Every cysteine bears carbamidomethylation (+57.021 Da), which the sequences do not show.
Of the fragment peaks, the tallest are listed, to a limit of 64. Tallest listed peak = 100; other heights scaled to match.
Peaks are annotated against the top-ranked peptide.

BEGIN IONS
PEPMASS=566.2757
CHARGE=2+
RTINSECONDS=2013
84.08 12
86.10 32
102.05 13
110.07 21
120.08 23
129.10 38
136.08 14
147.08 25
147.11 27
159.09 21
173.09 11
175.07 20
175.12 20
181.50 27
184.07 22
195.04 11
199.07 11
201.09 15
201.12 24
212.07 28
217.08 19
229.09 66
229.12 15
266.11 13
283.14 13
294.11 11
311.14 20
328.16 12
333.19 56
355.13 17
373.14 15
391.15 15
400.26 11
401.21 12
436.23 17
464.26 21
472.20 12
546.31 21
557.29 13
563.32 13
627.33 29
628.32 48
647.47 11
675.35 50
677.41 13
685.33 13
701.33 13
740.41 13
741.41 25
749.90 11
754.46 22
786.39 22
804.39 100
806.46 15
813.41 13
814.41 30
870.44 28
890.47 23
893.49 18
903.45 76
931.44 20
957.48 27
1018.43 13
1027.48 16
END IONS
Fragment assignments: 84.08 imm. K-NH3, 102.05 imm. E, 129.10 y1-H2O, 147.11 y1, 159.09 imm. W, 212.07 b2-NH3, 229.09 b2, 311.14 b3-NH3, 328.16 b3, 333.19 y2, 355.13 internal-EEN-H2O, 373.14 internal-EEN, 546.31 y4, 675.35 y5, 786.39 y6-H2O, 804.39 y6, 903.45 y7
Peptide: NNVEENVWK
P(correct): 0.99
Modifications: none
Chemical formula: C49H74N14O17
Theoretical neutral mass: 1130.5356 Da
Precursor error: +1.1 ppm
Explained intensity: 41%
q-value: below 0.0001
Protein match: Transmembrane protein (TGME49_226580, S8G616)
Taxon: Toxoplasma gondii

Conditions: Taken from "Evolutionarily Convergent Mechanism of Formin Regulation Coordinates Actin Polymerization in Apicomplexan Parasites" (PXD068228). Sampled organism(s): Toxoplasma gondii ME49. Sample details: strain: ME49; extract: in-gel tryptic digest. Cleaved with trypsin. The mass spectrometer was Orbitrap Eclipse.